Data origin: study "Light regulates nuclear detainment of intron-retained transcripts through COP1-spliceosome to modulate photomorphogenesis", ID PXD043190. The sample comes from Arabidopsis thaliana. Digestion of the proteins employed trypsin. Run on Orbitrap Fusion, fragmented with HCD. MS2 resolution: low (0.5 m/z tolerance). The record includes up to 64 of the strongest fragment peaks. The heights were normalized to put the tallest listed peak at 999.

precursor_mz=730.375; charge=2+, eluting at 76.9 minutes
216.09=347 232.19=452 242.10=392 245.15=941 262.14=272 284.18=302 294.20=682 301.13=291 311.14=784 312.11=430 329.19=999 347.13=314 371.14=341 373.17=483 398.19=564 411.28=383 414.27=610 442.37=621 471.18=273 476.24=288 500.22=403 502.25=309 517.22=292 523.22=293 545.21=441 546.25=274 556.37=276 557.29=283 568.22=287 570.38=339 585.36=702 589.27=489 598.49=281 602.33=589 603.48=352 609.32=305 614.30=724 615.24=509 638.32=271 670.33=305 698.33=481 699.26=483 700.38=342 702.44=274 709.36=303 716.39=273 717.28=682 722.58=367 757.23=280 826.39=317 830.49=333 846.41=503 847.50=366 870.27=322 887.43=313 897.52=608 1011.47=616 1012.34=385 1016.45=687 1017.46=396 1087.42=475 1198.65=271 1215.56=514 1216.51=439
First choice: LSQIGDPDANFGLL
Match confidence: high, 99%
PTMs: none | Formula: C65H102N16O22 | Monoisotopic mass: 1458.7355 Da | Explained intensity: 31% | Neutral mass: 1458.735 Da | Termini: one end was not made by the enzyme
Peak assignments: y2 (245.15) | y8 (846.41) | b3 (329.19) | b4 (442.37) | b6 (614.30) | b8 (826.39) | b9 (897.52) | b10 (1011.47) | b12 (1215.56) | y3-H2O (284.18) | b3-H2O (311.14) | b12-NH3 (1198.65) | a3 (301.13) | a5 (471.18) | b10 M+1 (1012.34) | b12 M+1 (1216.51)